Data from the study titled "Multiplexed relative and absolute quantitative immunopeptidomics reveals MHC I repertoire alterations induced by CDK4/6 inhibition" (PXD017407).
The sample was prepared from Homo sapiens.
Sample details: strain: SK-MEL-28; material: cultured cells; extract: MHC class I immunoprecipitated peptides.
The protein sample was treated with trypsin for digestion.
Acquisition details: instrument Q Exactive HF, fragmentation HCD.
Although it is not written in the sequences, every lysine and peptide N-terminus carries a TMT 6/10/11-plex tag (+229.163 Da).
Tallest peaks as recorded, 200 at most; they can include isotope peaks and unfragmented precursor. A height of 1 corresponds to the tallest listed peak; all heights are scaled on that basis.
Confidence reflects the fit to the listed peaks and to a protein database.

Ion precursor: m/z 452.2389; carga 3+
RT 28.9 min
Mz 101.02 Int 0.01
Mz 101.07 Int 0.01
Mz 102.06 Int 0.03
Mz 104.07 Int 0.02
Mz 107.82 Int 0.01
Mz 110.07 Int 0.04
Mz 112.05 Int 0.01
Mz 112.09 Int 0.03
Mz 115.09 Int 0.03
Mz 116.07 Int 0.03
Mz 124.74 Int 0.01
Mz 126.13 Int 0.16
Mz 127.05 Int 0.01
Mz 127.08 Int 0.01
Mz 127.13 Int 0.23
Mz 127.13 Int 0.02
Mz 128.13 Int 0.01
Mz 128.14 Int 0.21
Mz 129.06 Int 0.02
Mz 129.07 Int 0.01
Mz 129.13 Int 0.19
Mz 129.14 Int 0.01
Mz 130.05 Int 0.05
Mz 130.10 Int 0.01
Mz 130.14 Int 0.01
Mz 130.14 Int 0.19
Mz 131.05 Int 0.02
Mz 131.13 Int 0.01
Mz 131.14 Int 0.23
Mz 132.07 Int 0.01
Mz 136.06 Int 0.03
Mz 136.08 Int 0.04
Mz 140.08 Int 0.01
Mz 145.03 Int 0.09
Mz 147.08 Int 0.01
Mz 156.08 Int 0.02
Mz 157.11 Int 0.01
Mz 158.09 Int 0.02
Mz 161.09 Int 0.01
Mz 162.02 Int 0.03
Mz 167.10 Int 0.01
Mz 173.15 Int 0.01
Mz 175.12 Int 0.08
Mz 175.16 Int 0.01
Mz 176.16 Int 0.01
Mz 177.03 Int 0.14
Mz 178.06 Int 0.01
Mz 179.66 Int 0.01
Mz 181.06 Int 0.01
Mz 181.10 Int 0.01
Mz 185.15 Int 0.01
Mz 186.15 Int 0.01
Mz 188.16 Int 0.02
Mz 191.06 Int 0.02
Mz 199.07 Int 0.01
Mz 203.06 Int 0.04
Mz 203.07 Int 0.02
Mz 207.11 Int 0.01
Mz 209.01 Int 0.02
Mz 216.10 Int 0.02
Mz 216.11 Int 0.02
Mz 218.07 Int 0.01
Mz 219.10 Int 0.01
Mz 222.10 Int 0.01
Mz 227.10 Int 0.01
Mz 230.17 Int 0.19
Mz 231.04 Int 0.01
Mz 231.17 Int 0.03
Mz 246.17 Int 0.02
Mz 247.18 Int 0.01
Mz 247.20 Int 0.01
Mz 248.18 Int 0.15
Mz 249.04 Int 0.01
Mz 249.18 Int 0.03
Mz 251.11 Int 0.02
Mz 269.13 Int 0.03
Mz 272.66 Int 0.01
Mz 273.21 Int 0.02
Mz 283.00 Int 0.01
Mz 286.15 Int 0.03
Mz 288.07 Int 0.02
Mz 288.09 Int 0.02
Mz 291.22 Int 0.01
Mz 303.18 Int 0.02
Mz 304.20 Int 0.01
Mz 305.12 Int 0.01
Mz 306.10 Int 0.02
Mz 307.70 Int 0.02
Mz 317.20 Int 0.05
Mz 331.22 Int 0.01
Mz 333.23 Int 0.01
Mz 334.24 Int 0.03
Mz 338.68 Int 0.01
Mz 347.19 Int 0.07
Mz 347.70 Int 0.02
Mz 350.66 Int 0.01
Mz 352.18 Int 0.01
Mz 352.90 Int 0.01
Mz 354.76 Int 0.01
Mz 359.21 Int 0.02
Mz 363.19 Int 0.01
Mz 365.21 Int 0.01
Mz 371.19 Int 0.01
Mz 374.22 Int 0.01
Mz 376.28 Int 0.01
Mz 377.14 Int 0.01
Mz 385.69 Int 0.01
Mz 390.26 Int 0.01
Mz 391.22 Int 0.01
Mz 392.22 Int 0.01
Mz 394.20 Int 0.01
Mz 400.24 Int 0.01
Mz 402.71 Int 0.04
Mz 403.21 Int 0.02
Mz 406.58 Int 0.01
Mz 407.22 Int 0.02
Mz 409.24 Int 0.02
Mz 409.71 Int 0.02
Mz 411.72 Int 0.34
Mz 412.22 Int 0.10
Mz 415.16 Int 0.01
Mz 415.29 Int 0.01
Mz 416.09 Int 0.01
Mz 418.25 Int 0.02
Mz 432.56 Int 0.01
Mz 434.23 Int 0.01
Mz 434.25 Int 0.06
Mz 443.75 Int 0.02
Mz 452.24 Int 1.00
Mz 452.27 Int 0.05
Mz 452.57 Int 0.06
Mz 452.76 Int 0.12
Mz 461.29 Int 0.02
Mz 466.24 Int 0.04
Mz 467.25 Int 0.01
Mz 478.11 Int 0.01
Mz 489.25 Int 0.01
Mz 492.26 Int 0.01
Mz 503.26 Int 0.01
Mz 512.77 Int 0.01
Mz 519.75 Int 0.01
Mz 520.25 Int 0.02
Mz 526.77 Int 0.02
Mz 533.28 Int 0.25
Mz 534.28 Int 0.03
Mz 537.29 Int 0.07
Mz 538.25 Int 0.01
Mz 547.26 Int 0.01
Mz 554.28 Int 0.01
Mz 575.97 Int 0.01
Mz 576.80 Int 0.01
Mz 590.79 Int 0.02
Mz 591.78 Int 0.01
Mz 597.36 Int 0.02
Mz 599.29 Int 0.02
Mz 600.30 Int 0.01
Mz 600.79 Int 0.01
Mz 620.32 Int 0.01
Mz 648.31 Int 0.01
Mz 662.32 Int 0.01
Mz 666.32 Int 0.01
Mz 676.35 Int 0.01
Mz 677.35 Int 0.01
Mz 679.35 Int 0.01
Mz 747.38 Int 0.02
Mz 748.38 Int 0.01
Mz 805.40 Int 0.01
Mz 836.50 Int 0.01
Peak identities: 175.12 = y1; 303.18 = y2; 466.24 = y3; 347.19 = y5++; 411.72 = y6++; 519.75 = y8++; 317.20 = b1; 418.25 = b2; 533.28 = b3; 662.32 = b4; 409.71 = b5++; 526.77 = b7++; 590.79 = b8++; 157.11 = y1-H2O; 158.09 = y1-NH3; 286.15 = y2-NH3; 520.25 = y4-NH3; 676.35 = y5-NH3; 338.68 = y5-NH3++; 805.40 = y6-NH3; 402.71 = y6-H2O++; 403.21 = y6-NH3++; 400.24 = b2-H2O; 390.26 = a2; 452.24 = precursor+++; 101.07 = imm Q; 102.06 = imm E; 112.09 = imm R-NH3; 136.08 = imm Y; 230.17 = intact tag; 126.13 = reporter ion; 127.13 = reporter ion; 127.13 = reporter ion; 128.13 = reporter ion; 128.14 = reporter ion; 129.13 = reporter ion; 129.14 = reporter ion; 130.14 = reporter ion; 130.14 = reporter ion; 131.13 = reporter ion; 131.14 = reporter ion; 231.17 = intact tag 13C; 347.70 = y5++ 13C; 412.22 = y6++ 13C; 452.57 = precursor+++ 13C; 467.25 = y3 13C; 534.28 = b3 13C; 677.35 = y5-NH3 13C
Putative peptide: STDERAYQR
Confidence in the match: firm, 99%
Theoretical neutral mass: 1353.6840 Da
Matched intensity: 64%
Backbone bonds with an ion: 8 of 8
Source protein: Protein transport protein Sec24D (SEC24D, O94855)
Location: 862-870
Organism: Homo sapiens